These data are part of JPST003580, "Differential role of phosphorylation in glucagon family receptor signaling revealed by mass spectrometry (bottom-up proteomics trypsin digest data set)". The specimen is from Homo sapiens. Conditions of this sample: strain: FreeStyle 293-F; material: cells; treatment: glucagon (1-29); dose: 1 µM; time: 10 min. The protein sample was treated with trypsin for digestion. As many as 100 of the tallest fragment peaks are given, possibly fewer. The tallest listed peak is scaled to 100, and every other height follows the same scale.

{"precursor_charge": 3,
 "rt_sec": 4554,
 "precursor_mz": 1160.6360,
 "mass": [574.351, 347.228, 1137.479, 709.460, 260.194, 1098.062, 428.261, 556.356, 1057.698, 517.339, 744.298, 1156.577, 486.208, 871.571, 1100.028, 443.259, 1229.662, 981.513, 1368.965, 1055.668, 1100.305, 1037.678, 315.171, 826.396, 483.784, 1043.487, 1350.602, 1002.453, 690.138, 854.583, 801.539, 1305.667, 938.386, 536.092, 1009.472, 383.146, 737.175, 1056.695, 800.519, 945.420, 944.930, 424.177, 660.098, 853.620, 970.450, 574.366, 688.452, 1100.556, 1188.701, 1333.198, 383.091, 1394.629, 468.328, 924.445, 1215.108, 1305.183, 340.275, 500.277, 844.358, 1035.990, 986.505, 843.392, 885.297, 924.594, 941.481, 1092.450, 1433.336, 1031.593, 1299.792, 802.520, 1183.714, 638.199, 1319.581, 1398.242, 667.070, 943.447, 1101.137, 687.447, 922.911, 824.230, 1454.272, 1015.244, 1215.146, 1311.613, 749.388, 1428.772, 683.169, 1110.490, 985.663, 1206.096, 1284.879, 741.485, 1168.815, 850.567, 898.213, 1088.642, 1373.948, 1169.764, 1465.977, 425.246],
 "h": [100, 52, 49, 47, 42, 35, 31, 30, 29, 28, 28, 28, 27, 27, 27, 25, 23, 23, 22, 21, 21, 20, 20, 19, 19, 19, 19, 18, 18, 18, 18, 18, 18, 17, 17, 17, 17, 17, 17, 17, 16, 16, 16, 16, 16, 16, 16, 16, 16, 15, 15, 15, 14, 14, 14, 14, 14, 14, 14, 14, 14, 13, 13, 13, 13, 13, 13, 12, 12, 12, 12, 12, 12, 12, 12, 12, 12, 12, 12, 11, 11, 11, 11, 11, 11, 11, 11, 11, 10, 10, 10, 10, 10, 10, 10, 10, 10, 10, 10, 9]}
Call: MYSSFQVMYTVGYSLSLGALLLALAILGGLSKL (0.90)
Calculated monoisotopic mass: 3478.8860 Da; Cleavages seen: 12 of 32; Protein's organism: Homo sapiens; Observed mass: 3478.886 Da; Cleavage: one end was not made by the enzyme
Peak identities: 260.19 [y2]; 347.23 [y3]; 517.34 [y5]; 574.35 [y6]; 687.45 [y7]; 800.52 [y8]; 871.57 [y9]; 1055.67 [y11]; 1465.98 [y15]; 744.30 [b6]; 1137.48 [b9]; 1394.63 [b12]; 556.36 [y6-H2O]; 1037.68 [y11-H2O]; 1319.58 [b11-H2O]